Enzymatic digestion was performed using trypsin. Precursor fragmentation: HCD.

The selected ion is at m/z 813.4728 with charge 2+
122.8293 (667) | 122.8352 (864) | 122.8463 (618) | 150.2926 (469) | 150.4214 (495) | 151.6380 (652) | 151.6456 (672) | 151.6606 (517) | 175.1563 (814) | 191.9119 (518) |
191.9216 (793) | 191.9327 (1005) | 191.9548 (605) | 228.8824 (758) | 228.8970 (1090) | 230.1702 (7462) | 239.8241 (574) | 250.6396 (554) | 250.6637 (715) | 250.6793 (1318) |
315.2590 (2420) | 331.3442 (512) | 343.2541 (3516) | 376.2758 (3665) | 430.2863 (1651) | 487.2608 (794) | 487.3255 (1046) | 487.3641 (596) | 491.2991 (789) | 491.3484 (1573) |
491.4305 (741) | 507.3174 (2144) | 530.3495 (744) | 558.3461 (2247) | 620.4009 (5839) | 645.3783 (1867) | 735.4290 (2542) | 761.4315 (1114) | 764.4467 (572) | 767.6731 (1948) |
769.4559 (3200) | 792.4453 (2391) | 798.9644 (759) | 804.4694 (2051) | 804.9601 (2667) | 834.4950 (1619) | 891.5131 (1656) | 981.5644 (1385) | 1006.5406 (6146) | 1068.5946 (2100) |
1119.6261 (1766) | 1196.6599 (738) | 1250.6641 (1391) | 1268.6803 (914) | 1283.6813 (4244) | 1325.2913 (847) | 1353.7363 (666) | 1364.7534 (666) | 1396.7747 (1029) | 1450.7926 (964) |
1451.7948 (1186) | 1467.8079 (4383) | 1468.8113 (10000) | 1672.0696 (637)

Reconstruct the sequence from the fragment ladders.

The 2+ precursor at m/z 813.4728 corresponds to a neutral mass of 1624.931 Da.

y ions, from the C-terminus, starting at water plus a proton (19.018):
y1 376.2758: +357.2580 = K(+229.16)
y2 507.3174: +131.0416 = M
y3 620.4009: +113.0835 = L/I
y4 735.4290: +115.0281 = D
y5 834.4950: +99.0660 = V
y6 981.5644: +147.0694 = F
y7 1068.5946: +87.0302 = S
y8 1196.6599: +128.0653 = Q
y9 1283.6813: +87.0214 = S
Subtract the last y ion from the whole peptide (MH+): 342.26 = L/I with the terminal +229.16

b ladder, starting at 1.007 for a proton, read from the N-terminus:
b1 343.2541: +342.2468 = L/I with the terminal +229.16
b2 430.2863: +87.0322 = S
b3 558.3461: +128.0598 = Q
b4 645.3783: +87.0322 = S
b5 792.4453: +147.0670 = F
b6 891.5131: +99.0678 = V
b7 1006.5406: +115.0275 = D
b8 1119.6261: +113.0855 = L/I
b9 1250.6641: +131.0380 = M
From the last b ion to the whole peptide (MH+ - H2O): 357.26 = K(+229.16)

Peptide matched to the spectrum: (+229.16)-LSQSFVDLMK(+229.16), computed mass 1624.926 Da. The steps do not tell L from I, so the letters chosen there are not shown by the ladders.

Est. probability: 99%
Peak annotations: 376.2758 = y1, 507.3174 = y2, 620.4009 = y3, 735.4290 = y4, 834.4950 = y5, 981.5644 = y6, 1068.5946 = y7, 1196.6599 = y8, 1283.6813 = y9, 343.2541 = b1, 430.2863 = b2, 558.3461 = b3, 645.3783 = b4, 792.4453 = b5, 891.5131 = b6, 1006.5406 = b7, 1119.6261 = b8, 1250.6641 = b9, 315.2590 = a1, 530.3495 = a3, 764.4467 = a5, 804.4694 = precursor-H2O 2+, 804.9601 = precursor-NH3 2+, 230.1702 = tag ion